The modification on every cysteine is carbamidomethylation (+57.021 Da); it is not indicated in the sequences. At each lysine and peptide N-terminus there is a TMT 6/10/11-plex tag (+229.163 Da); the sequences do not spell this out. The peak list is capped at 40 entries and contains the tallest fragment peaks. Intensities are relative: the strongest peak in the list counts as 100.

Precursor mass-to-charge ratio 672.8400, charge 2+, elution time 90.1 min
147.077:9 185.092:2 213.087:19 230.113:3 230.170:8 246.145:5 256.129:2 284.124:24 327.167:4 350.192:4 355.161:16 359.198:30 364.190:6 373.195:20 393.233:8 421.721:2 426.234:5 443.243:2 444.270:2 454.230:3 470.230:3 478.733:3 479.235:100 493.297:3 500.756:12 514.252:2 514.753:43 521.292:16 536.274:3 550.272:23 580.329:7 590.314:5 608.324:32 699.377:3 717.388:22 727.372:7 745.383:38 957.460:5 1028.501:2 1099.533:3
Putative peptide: YQSHPDAAVQ
Chance of being right: 99%
Formula: C56[13C]4H90N15[15N]O19; Monoisotopic mass: 1343.6673 Da; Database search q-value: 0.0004; Source protein: 3-phosphoinositide-dependent protein kinase 1 (PDPK1, O15530); Species: Homo sapiens; Measured neutral mass: 1343.665 Da; Order not fixed by the main ion series: none
Labelled peaks:
mz,ion
147.077,y1
185.092,int(PD-CO)
213.087,int(PD)
230.170,intact tag
246.145,y2
284.124,int(PDA)
355.161,int(PDAA)
393.233,b1
421.721,b5++
454.230,int(PDAAV)
470.230,b6-H2O++
479.235,b6++
493.297,a2
514.753,b7++
521.292,b2
550.272,b8++
580.329,a3
590.314,b3-H2O
608.324,b3
717.388,a4
727.372,b4-H2O
745.383,b4
957.460,b6
1028.501,b7
1099.533,b8

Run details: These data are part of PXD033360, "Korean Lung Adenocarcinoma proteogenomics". Source species: Homo sapiens. The sample: material: lung tissue; clinical group: never-smoker lung adenocarcinoma without EGFR or ALK alteration; extract: tryptic peptides, high-pH reversed-phase fraction, global proteome; fraction: 18. The peptides come from proteins digested with trypsin. Setup: Q Exactive, HCD.